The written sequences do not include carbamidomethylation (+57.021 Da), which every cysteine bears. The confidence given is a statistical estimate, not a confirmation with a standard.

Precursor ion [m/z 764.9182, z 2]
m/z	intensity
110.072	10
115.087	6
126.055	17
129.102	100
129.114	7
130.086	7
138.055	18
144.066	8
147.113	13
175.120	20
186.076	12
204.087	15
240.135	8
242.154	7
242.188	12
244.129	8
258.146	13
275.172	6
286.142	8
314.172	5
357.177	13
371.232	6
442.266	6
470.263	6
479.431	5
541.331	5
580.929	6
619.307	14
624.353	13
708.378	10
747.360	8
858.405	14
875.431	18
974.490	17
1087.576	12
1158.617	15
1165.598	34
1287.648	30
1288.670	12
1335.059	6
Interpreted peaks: y1-18 (129.102); y1-17 (130.086); y1 (147.113); b2 (242.188); y2-17 (258.146); y2 (275.172); internal-EAL (314.172); b3 (371.232); b4 (442.266); y5 (619.307); y12^2 (708.378); y6 (747.360); y7-17 (858.405); y7 (875.431); y8 (974.490); y9 (1087.576); y10 (1158.617); y11 (1287.648)
Matches:
- IKEALVQQSQEQK (99%)
Modifications: none
Explained intensity: 56%
From protein: Coiled-coil domain containing 91 (CCDC91, U3KPE6)
Protein positions: 271-283
Taxon: Oryctolagus cuniculus
Measured neutral mass: 1527.822 Da

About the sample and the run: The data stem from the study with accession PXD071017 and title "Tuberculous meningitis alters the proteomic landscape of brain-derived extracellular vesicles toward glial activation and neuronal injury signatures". Organism(s): Oryctolagus cuniculus. Brain tissue EVs isolated by differential centrifugation and size exclusion chromatography; SDS solubilization, trypsin/LysC digestion, C18 desalting; nanoLC-MS/MS on Orbitrap Exploris 240, 110 min gradient, label-free. Sample details: material: brain-derived extracellular vesicles. The digest was prepared with trypsin. Which instrument? Orbitrap Exploris 240.